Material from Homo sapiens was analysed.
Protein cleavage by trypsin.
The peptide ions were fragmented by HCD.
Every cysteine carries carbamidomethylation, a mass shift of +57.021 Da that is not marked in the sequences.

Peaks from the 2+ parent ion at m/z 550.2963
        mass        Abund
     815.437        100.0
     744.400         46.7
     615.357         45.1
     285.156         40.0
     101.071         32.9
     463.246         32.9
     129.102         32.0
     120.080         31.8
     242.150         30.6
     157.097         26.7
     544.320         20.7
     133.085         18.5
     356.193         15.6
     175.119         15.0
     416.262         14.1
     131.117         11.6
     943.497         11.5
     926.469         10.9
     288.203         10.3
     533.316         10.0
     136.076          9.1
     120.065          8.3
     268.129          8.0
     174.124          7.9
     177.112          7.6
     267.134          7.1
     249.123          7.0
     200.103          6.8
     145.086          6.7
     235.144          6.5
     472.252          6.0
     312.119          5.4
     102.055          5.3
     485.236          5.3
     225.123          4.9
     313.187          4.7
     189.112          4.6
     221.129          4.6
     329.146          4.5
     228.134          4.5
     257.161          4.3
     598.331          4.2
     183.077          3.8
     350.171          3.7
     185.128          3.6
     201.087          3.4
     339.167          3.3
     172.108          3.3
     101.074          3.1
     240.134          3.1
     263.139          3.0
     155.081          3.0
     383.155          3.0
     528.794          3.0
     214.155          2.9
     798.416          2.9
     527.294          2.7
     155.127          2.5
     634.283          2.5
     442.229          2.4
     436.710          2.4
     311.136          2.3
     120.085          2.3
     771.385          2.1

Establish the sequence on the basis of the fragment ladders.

The precursor has m/z 550.2963 and charge 2+, which gives a neutral mass of 1098.578 Da.

Here is the y series, read from the C-terminus and starting from water plus a proton (19.018):
y1 175.119: +156.101 = R
y2 288.203: +113.084 = L/I
y3 416.262: +128.059 = Q
y4 544.320: +128.058 = Q
y5 615.357: +71.037 = A
y6 744.400: +129.043 = E
y7 815.437: +71.037 = A
y8 943.497: +128.060 = Q
What is left from the last y ion to MH+: 156.09 = possibly R, or G + V (order not shown)

b series from the N-terminal end, starting value H+ (1.007):
b 157.097: +156.090 = possibly R, or G + V (order not shown)
b 285.156: +128.059 = Q
b 356.193: +71.037 = A
b 485.236: +129.043 = E

Together the steps give [gap 156.090]QAEAQQLR, with each open stretch written as its mass. Each L may be isoleucine.

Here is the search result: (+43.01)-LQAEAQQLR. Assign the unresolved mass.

(+43.01)-L accounts for the 156.090 gap (calc. 156.090).
Its calculated mass is 1098.578 Da, and the precursor gives 1098.578.

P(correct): 99%
Fragment annotation: 175.119 y1; 288.203 y2; 416.262 y3; 544.320 y4; 615.357 y5; 744.400 y6; 815.437 y7; 943.497 y8; 472.252 y8++; 157.097 b1; 285.156 b2; 356.193 b3; 485.236 b4; 527.294 y4-NH3; 598.331 y5-NH3; 798.416 y7-NH3; 926.469 y8-NH3; 463.246 y8-H2O++; 268.129 b2-NH3; 339.167 b3-NH3; 129.102 a1; 257.161 a2; 172.108 int(QA-CO); 183.077 int(AE-H2O); 200.103 int(QA); 201.087 int(AE); 214.155 int(QL-CO); 242.150 int(QL); 311.136 int(QAE-H2O); 329.146 int(QAE); 101.071 immonium Q; 102.055 immonium E